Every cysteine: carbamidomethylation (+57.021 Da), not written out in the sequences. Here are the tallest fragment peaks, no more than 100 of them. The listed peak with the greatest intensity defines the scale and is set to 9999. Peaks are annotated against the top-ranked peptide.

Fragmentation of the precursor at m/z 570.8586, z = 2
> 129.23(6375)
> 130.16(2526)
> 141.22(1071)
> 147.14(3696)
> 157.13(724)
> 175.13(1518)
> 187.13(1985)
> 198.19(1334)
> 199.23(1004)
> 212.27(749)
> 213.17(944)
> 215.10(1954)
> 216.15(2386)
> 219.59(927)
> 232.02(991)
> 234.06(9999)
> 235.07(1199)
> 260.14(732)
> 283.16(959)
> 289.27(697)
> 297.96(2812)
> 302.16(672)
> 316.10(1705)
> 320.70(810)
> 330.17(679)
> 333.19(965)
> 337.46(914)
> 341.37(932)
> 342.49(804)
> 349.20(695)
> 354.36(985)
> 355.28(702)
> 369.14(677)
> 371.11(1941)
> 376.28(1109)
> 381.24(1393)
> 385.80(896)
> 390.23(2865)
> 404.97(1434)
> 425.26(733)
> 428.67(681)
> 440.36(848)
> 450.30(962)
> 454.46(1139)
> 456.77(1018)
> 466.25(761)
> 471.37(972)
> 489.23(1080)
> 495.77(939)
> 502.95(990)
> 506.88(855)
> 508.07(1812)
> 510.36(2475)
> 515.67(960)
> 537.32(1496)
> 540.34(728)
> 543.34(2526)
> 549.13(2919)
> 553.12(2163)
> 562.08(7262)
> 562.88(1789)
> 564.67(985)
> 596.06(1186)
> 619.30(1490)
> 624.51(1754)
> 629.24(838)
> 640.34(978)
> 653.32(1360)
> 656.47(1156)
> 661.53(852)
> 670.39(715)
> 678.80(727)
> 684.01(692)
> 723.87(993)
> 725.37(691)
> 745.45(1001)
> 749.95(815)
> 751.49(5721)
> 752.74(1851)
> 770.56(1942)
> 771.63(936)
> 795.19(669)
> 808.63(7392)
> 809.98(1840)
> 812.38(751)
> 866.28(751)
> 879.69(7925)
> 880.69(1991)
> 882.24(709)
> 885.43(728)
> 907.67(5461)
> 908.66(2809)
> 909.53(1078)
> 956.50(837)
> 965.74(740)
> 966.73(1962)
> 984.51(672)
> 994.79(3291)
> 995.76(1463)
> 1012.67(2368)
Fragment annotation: {"y1 +K": 147.14, "y2 +S": 234.06, "y3 +V": 333.19, "y4 +G": 390.23, "y5 +V": 489.23, "y7^2 +AL": 337.46, "y8 +P": 770.56, "y8^2": 385.80, "b2 +TL": 215.10, "b3 +R": 371.11, "b7": 751.49, "b8 +G": 808.63, "b9 +V": 907.67, "b10 +S": 994.79, "y1-18": 129.23, "y2-18": 216.15, "b3-17": 354.36, "b4-18": 450.30, "a2": 187.13, "a4": 440.36, "precursor-18^2": 562.08, "y8 13C": 771.63, "b9 13C": 908.66, "b10 13C": 995.76}
Ranking: {"TLRPALVGVSK": "99%"}
Modifications: none | Calculated monoisotopic mass: 1139.7026 Da | Explained intensity: 44% | Bond coverage: 8 of 10 | Taxon: Methylorubrum extorquens | Measured neutral mass: 1139.703 Da

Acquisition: Sampled organism(s): Methylorubrum extorquens PA1. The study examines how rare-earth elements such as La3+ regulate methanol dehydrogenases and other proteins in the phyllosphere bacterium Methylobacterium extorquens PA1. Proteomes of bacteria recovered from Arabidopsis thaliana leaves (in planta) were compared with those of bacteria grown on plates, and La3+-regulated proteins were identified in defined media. Recorded for this sample: strain: PA1; material: bacterial cells; setting: in planta (Arabidopsis thaliana phyllosphere). Protease for the digest: trypsin. Mass spectrometer Orbitrap Fusion, fragmentation HCD. Fragment masses are of low resolution, good to about 0.5 m/z.